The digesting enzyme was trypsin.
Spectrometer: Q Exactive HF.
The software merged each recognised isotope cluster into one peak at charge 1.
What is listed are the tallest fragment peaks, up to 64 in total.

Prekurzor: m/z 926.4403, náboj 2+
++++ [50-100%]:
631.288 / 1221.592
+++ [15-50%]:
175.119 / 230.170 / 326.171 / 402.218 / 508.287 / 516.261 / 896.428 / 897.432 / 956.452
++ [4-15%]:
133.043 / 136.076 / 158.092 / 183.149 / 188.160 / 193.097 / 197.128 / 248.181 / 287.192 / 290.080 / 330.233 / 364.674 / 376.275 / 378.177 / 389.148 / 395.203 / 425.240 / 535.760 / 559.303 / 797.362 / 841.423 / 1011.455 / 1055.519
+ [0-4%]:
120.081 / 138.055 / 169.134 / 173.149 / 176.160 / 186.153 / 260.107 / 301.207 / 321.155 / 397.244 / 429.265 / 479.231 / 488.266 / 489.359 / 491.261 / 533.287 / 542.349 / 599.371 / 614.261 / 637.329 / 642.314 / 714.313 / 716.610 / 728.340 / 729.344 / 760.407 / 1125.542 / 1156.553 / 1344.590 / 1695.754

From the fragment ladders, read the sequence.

Precursor (2+) at m/z 926.4403: neutral mass 1850.866 Da.

Here is the y series, read from the C-terminus and starting from water plus a proton (19.018):
y1 175.119: +156.101 = R
y3 395.203: +220.084 = possibly G + Y
y4 508.287: +113.084 = L/I
y5 637.329: +129.042 = E
y6 797.362: +160.033 = C(+57.02)
y7 896.428: +99.066 = V
y8 1011.455: +115.027 = D
y10 1221.592: +210.137 = possibly L/I + P
What is left from the last y ion to MH+: 630.28 = an unresolved gap

b series read N-terminus first; origin at a proton (1.007):
b1 287.192: +286.185 = G with the terminal +229.16
b2 402.218: +115.026 = D
b3 516.261: +114.043 = N
b4 631.288: +115.027 = D
b5 728.340: +97.052 = P
b6 841.423: +113.083 = L/I
b7 956.452: +115.029 = D
b8 1055.519: +99.067 = V
b10 1344.590: +289.071 = possibly C(+57.02) + E

Sequence with mass gaps: (+229.16)-GDNDPLDVC(+57.02)EL{220.084}R. Each L may be isoleucine.

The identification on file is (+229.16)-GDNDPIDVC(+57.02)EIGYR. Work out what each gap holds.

220.084 = GY (calculated 220.085)
Total: 1850.867 Da calculated, 1850.866 Da from the precursor.

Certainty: confident
Labelled peaks: 175.119: y1; 395.203: y3; 508.287: y4; 637.329: y5; 797.362: y6; 896.428: y7; 1011.455: y8; 1221.592: y10; 287.192: b1; 402.218: b2; 516.261: b3; 631.288: b4; 728.340: b5; 841.423: b6; 956.452: b7; 1055.519: b8; 1344.590: b10; 158.092: y1-NH3; 321.155: y2-NH3; 378.177: y3-NH3; 491.261: y4-NH3; 614.261: b4-NH3; 488.266: a3; 260.107: int. VC(+57.02); 290.080: int. C(+57.02)E; 326.171: int. DPI; 389.148: int. VC(+57.02)E; 425.240: int. PIDV; 714.313: int. PIDVC(+57.02)E; 133.043: immonium C(cam); 136.076: immonium Y; 230.170: whole tag